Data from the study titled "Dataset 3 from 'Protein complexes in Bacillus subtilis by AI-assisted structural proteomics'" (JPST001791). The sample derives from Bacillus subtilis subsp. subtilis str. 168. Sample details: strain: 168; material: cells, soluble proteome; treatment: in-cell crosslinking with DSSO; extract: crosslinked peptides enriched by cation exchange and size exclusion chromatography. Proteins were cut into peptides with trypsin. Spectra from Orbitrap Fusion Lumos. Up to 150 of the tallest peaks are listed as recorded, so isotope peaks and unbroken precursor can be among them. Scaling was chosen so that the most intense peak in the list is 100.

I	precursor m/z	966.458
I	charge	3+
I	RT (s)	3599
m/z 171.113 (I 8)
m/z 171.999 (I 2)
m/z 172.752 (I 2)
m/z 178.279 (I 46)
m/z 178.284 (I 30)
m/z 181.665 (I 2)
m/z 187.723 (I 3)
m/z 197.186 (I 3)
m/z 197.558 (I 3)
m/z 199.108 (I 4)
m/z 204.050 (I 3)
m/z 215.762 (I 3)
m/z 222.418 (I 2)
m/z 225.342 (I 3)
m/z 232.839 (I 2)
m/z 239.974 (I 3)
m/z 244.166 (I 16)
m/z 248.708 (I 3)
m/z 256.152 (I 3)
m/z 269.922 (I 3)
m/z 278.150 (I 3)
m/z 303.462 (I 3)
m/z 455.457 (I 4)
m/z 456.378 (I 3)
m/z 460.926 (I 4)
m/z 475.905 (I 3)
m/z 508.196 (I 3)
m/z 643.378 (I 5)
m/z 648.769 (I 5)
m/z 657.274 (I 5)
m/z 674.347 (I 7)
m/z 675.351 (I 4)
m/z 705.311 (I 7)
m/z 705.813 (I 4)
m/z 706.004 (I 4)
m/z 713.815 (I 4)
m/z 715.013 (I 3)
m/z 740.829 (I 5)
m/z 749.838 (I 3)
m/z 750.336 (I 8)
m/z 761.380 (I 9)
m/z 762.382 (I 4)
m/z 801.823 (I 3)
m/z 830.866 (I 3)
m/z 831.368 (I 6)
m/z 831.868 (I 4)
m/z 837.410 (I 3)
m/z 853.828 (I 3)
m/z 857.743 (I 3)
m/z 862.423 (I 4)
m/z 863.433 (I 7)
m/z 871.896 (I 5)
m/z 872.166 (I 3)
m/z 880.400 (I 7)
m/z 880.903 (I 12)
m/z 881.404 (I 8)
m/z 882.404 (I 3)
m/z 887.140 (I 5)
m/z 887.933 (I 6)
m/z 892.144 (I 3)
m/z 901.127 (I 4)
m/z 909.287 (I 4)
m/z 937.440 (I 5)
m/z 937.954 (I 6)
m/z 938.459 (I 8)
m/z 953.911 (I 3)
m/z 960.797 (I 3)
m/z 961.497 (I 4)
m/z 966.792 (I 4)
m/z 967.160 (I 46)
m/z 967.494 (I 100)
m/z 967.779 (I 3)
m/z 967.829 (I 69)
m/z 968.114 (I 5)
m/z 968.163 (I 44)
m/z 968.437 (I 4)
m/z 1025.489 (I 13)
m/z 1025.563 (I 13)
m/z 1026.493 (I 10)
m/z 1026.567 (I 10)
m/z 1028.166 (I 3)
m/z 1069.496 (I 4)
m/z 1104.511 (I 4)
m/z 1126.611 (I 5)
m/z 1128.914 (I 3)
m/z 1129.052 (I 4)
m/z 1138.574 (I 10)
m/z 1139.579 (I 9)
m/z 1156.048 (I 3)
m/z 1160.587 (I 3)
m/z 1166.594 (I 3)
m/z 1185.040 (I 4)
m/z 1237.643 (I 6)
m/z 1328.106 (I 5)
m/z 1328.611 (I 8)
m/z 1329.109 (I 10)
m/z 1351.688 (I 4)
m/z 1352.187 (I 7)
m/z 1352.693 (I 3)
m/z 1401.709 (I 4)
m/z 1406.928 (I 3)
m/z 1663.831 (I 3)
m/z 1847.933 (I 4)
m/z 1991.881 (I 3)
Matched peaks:
* 244.166 = y2 +PK
* 674.347 = y7
* 761.380 = y8 +S
* 862.423 = y9 +T
* 1025.489 = y10 +Y
* 1138.574 = y11 +I
* 1237.643 = y12 +V
* 657.274 = b13^2
* 713.815 = b14^2 +L
* 830.866 = b16^2 +AY
* 880.400 = b17^2 +V
* 675.351 = y7 13C
* 762.382 = y8 13C
* 831.368 = b16^2 13C
* 831.868 = b16^2 13C2
* 880.903 = b17^2 13C
* 881.404 = b17^2 13C2
* 1026.493 = y10 13C
* 1139.579 = y11 13C
Putative peptide: AENHEFTPADGGSLAYVIYTSGSTGQPK
ID confidence: probable, 90%
Mods: none
Elemental formula: C127H189N33O45
Explained intensity: 18%
Cleavages seen: 9 of 27
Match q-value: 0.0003
Source protein: Plipastatin synthase subunit A (ppsA, P39845)
Position in protein: 587-614
Measured neutral mass: 2896.352 Da